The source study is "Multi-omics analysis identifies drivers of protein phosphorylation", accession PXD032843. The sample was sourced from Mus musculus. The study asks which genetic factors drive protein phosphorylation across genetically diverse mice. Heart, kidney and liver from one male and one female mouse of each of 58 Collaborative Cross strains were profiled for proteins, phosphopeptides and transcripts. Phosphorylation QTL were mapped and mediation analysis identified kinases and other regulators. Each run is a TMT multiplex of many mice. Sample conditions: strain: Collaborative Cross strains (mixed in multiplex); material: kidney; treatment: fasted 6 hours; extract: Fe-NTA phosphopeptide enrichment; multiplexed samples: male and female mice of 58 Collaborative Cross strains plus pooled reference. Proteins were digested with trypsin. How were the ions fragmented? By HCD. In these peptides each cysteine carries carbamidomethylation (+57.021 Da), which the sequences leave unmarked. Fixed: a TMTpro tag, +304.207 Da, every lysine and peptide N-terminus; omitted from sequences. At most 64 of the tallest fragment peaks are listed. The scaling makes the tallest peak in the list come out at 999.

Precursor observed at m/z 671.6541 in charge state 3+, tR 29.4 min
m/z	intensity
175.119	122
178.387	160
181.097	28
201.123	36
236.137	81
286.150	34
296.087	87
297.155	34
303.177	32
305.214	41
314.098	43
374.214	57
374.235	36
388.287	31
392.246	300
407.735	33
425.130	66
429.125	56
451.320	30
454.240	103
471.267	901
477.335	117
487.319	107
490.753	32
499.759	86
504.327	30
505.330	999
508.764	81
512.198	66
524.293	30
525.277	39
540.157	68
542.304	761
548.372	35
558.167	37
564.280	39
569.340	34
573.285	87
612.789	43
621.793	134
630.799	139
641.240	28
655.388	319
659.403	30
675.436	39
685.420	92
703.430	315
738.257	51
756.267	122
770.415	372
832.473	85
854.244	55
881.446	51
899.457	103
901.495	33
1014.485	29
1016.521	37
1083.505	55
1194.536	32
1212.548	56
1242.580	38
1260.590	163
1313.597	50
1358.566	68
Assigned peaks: 175.12 (y1 +R), 303.18 (y2 +Q), 374.21 (y3 +A), 471.27 (y4 +P), 236.14 (y4++), 542.30 (y5 +A), 655.39 (y6 +I), 770.42 (y7 +D), 899.46 (y8 +E), 1014.49 (y9 +D), 392.25 (b1 +S), 505.33 (b2 +L), 703.43 (b4 +PT), 832.47 (b5 +E), 1358.57 (b9), 286.15 (y2-NH3), 454.24 (y4-NH3), 525.28 (y5-NH3), 881.45 (y8-H2O), 1083.51 (y10-H3PO4), 1212.55 (y11-H3PO4), 1313.60 (y12-H3PO4), 487.32 (b2-H2O), 685.42 (b4-H2O), 901.50 (b6-H3PO4), 1016.52 (b7-H3PO4), 1260.59 (b9-H3PO4), 477.34 (a2), 675.44 (a4), 297.16 (internal-PAQ), 305.21 (intact tag)
Putative peptide: SLPTES[Phospho]DEDIAPAQR, probability 99%
Modifications: phosphorylation on S6
Monoisotopic mass: 2011.9424 Da
Share of listed intensity explained: 75%
Bonds covered: 13 of 14
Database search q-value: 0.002
Source protein: AP-3 complex subunit delta-1 (Ap3d1, O54774)
Species: Mus musculus
Neutral mass: 2011.940 Da
Termini: one end was not made by the enzyme
Order not shown by the fragments: P3-T4